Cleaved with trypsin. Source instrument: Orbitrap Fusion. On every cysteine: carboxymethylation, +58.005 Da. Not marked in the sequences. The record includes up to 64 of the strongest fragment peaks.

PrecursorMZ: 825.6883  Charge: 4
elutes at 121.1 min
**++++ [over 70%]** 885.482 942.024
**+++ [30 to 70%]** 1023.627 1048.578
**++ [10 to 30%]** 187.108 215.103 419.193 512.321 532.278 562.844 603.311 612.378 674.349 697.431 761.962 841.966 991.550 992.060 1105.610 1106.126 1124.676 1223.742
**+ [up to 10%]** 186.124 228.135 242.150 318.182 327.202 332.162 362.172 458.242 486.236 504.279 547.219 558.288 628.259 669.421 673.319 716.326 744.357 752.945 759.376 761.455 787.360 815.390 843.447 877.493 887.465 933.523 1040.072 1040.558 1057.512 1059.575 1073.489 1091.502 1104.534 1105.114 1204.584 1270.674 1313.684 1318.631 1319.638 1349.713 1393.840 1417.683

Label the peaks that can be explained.
1023.627	y10
512.321	y10++
1124.676	y11 +T
562.844	y11++
1223.742	y12 +V
612.378	y12++
1393.840	y14 +GL
697.431	y14++
761.455	y15++ +Q
841.966	y16++ +C
885.482	y17++ +S
942.024	y18++ +I
991.550	y19++ +V
1048.578	y20++ +N
1105.114	y21++ +L
1313.684	y25++
215.103	b2 +DV
362.172	b3 +F
419.193	b4 +G
532.278	b5 +L
603.311	b6 +A
674.349	b7 +A
1091.502	b11
1204.584	b12 +L
1318.631	b13 +N
1417.683	b14 +V
752.945	y15-NH3++
933.523	y18-NH3++
1040.072	y20-NH3++
1073.489	b11-H2O
187.108	a2
504.279	a5
228.135	int. LN
242.150	int. QL
318.182	int. FGL
327.202	int. LNV
761.962	y15++ M+1
992.060	y19++ M+1
1105.610	y21++ M+1
1319.638	b13 M+1

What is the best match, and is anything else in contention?
1) DVFGLAASSDQLNVISCQGLVTPGRPGISLVK [near certain]

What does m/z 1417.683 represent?
m/z 1417.683 corresponds to b14, i.e. the first 14 residues (DVFGLAASSDQLNV), charge 1+.

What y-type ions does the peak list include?
y10, y11, y12, y14, y15, y16, y17, y18, y19, y20, y21 and y25.

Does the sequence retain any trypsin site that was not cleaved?
The peptide contains none.